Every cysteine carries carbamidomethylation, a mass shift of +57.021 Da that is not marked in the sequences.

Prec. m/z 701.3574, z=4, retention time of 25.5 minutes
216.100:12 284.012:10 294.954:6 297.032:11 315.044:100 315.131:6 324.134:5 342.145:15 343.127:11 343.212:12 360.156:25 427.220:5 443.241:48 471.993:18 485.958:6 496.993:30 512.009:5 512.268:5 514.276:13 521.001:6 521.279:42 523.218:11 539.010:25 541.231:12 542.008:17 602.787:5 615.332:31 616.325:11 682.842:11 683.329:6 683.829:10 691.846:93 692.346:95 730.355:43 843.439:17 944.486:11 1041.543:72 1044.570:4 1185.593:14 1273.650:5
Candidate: PSPNFGKNIYRKQSGSPTLDTAPNGR
Confidence in the match: probable
Not ruled out: none in contention
PTMs: none
Mass error: -7.3 ppm
Explained intensity: 59%
From protein: Sodium-dependent neutral amino acid transporter B(0)AT2 (SLC6A15, Q9H2J7)
Precursor neutral mass: 2801.400 Da
Residues whose order the peaks leave open: P1-S14, G15-S16, P23-R26
Peaks accounted for: 443.241 is y4, 514.276 is y5, 615.332 is y6, 730.355 is y7, 843.439 is y8, 944.486 is y9, 1041.543 is y10, 521.279 is y10++, 1185.593 is y12, 512.268 is y10-H2O++, 691.846 is y14-H2O++, 692.346 is y14-NH3++, 216.100 is int QS, 360.156 is int QSGS, 427.220 is int PTLD

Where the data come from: In terms of species, the sample is from Homo sapiens. For these spectra the fragmentation method was HCD.